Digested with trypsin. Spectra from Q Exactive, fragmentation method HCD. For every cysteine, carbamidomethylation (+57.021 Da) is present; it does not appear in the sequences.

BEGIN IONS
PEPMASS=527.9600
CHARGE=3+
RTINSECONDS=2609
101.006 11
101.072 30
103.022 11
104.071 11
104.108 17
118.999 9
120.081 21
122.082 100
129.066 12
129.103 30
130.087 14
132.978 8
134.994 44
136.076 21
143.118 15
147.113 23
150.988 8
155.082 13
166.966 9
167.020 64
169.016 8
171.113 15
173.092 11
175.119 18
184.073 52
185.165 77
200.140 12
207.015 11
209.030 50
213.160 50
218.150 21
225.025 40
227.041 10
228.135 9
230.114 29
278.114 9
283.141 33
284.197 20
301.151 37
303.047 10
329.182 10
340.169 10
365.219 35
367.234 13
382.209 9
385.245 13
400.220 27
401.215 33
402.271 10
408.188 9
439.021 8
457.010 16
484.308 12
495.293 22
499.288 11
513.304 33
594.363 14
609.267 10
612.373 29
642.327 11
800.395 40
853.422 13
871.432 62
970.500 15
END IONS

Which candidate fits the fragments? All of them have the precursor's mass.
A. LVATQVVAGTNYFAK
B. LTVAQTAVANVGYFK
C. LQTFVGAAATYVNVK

Option: A; peptide: LVATQVVAGTNYFAK. For the b and y ions, the match counts are 12 for A, 3 for B and 1 for C.

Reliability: 0.99
Peak identities: {"imm. Q": 101.072, "imm. F": 120.081, "y1-H2O": 129.103, "y1-NH3": 130.087, "imm. Y": 136.076, "y1": 147.113, "a2": 185.165, "y2-H2O": 200.140, "b2": 213.160, "y2": 218.150, "int(VAG)": 228.135, "int(AGT)": 230.114, "int(ATQ-H2O)": 283.141, "b3": 284.197, "int(ATQ)": 301.151, "int(TQV)": 329.182, "y3": 365.219, "b4-H2O": 367.234, "b4": 385.245, "int(VATQ)": 400.220, "b5-H2O": 495.293, "b5": 513.304, "b6-H2O": 594.363, "b6": 612.373, "y5": 642.327, "y7": 800.395, "y8-H2O": 853.422, "y8": 871.432, "y9": 970.500}